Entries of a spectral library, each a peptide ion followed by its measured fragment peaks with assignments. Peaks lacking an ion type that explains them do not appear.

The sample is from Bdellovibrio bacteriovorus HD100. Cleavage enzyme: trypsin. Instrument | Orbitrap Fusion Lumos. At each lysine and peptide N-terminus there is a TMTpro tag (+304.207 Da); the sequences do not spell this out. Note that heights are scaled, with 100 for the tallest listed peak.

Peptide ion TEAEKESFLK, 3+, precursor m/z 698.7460
305.213 42 whole tag
406.261 23 b1
451.319 100 y1
535.305 23 b2
564.403 41 y2
584.349 12 b5 2+
648.866 24 b6 2+
692.385 19 b7 2+
692.884 20 b7 2+ M+1
711.469 25 y3
735.385 26 b4
765.916 35 b8 2+
798.503 35 y4
822.458 35 b9 2+
844.988 11 y9 2+
Posterior probability: 99%